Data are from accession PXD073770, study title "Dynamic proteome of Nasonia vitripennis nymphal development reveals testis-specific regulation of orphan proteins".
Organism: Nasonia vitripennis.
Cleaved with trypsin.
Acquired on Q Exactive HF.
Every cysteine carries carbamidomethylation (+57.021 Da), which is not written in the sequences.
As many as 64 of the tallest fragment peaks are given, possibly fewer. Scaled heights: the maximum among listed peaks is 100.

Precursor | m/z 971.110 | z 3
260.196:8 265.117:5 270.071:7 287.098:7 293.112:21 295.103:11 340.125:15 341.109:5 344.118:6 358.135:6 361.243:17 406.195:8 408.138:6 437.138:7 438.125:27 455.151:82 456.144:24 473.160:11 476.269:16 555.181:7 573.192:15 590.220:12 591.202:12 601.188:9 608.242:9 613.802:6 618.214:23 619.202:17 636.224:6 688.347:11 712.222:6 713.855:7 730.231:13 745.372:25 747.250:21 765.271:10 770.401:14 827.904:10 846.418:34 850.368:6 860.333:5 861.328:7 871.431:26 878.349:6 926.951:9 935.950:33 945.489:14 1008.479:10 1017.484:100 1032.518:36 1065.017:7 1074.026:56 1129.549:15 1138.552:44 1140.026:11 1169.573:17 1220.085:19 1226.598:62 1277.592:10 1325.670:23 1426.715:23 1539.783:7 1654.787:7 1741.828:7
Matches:
* EGGNDYEIYESDLTVGHSVTGPDDTLK: 99%
Modifications: none
Theoretical neutral mass: 2910.3043 Da
Intensity explained: 82%
Backbone bonds with an ion: 20 of 26
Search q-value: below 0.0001
Species: Nasonia vitripennis
Stretches of unproven order: E1-N4, S11-D12, P22-D23, L26-K27
Peak identities:
260.196 → y_2
265.117 → int(YE-CO)
287.098 → int(GND)
293.112 → int(YE)
340.125 → b_4-H2O
341.109 → b_4-NH3
344.118 → int(GGND)
358.135 → b_4
361.243 → y_3
406.195 → int(YEI)
408.138 → int(DYE)
455.151 → b_5-H2O
473.160 → b_5
476.269 → y_4
613.802 → y_12^2
618.214 → b_6-H2O
619.202 → b_6-NH3
636.224 → b_6
688.347 → y_6
713.855 → y_14^2
745.372 → y_7
747.250 → b_7-H2O
765.271 → b_7
770.401 → y_15^2
846.418 → y_8
860.333 → b_8-H2O
861.328 → b_8-NH3
871.431 → y_17^2
878.349 → b_8
926.951 → y_18-H2O^2
935.950 → y_18^2
945.489 → y_9
1008.479 → y_19-H2O^2
1017.484 → y_19^2
1032.518 → y_10
1065.017 → y_20-H2O^2
1074.026 → y_20^2
1129.549 → y_21-H2O^2
1138.552 → y_21^2
1169.573 → y_11
1220.085 → y_22^2
1226.598 → y_12
1277.592 → y_23^2
1325.670 → y_13
1426.715 → y_14
1539.783 → y_15